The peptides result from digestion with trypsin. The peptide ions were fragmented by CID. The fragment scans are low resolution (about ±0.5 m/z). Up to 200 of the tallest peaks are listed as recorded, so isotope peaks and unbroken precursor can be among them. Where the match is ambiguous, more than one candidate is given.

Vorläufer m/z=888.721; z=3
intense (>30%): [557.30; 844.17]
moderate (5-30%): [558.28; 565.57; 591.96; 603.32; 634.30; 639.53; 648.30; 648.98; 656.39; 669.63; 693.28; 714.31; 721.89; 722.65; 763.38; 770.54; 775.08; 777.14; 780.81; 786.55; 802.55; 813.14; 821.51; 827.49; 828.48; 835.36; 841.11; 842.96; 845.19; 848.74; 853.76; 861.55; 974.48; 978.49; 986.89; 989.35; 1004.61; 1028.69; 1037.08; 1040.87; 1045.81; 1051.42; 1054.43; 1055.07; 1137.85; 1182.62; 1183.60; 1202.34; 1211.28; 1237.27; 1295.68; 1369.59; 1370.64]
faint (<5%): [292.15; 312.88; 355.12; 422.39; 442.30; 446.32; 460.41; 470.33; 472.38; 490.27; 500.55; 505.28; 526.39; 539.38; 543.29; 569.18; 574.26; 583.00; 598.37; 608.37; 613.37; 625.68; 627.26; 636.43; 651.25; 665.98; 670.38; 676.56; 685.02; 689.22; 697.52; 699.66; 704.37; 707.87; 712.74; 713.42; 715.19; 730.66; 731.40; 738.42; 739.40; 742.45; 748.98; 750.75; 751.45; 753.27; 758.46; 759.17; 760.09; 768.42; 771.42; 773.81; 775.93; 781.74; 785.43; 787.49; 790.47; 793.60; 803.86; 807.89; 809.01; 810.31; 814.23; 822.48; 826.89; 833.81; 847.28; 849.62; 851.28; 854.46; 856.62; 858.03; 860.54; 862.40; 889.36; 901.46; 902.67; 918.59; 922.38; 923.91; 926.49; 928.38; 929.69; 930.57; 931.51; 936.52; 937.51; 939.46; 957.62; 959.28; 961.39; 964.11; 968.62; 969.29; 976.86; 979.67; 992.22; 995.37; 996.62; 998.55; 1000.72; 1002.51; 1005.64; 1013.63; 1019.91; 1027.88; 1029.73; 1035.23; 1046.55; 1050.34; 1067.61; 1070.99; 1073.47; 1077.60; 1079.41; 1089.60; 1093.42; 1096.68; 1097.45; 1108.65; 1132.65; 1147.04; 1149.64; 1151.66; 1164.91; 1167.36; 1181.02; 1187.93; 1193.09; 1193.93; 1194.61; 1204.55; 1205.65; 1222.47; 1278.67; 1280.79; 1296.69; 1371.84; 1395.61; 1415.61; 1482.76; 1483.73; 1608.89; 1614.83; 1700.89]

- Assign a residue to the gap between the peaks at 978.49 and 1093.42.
  For a gap of 114.93, the match is aspartate (D), with residue mass 115.03.

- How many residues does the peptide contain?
  23 amino acid residues.

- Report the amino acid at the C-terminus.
  K (lysine).

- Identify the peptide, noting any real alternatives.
  YKDSAQKDDMIFEDC[Trioxidation]GNVPSEPK, 0.90

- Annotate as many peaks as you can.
  y5+ (557.30); b14++ (844.17); y5+ isotope (558.28); b11++ (648.30); y12+ (1369.59); b12++ (721.89); b10++ (591.96); b11+ (1295.68); b13++ (786.55); b21++ (1211.28); b18++ (1054.43); y12+ isotope (1370.64); b18-H2O++ or b18-NH3++ (1045.81); b7+ (821.51); b6+ (693.28); b9+ (1051.42); y6+ (656.39); b14-NH3++ or b14-H2O++ (835.36); y8+ (827.49); b10+ (1182.62); y9+ (978.49); b10+ isotope (1183.60); y11+ (1222.47); y9+ isotope (979.67); b11+ isotope (1296.69); y10+ (1093.42); b8+ (936.52); y13+ isotope (1483.73); b2+ (292.15); y13+ (1482.76); b7+ isotope (822.48)

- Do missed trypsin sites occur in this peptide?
  missed=2; after K2 and K7.

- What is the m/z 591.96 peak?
  You are looking at b10++ at m/z 591.96, which corresponds to the first 10 residues (YKDSAQKDDM), charge 2+.